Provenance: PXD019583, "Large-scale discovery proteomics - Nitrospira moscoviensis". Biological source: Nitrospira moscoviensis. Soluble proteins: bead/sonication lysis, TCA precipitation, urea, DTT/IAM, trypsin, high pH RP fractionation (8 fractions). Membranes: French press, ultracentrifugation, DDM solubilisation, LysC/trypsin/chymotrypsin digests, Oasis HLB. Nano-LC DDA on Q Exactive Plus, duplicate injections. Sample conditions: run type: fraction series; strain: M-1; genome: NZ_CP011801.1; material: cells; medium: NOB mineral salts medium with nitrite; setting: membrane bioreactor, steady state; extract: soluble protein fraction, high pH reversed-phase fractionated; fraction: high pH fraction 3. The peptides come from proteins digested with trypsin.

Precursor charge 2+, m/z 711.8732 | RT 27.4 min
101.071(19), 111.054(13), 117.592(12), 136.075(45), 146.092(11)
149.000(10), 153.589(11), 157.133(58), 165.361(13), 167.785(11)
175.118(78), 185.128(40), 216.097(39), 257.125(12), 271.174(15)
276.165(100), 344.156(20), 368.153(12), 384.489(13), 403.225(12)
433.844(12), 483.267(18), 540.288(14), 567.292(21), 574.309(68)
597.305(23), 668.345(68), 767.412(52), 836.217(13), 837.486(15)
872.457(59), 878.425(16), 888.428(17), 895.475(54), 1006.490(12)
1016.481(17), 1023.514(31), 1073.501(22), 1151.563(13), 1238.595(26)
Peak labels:
y1	175.118
y3	403.225
y4	540.288
y5	597.305
y6	668.345
y7	767.412
y8	895.475
y9	1023.514
b2	185.128
y9-NH3	1006.490
y10-H2O 2+	567.292
a2	157.133
SQ internal	216.097
QQ internal	257.125
SQQ internal	344.156
imm(Q)	101.071
Peptide: ALSQQQVAGHLDR - near certain
Chemical formula: C59H99N21O20; Precursor mass error: -4.0 ppm; Cleavages seen: 9 of 12; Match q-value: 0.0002; Species: Nitrospira moscoviensis; Neutral mass: 1421.732 Da; Order not fixed by the main ion series: A1-L2, S3-Q4, L11-D12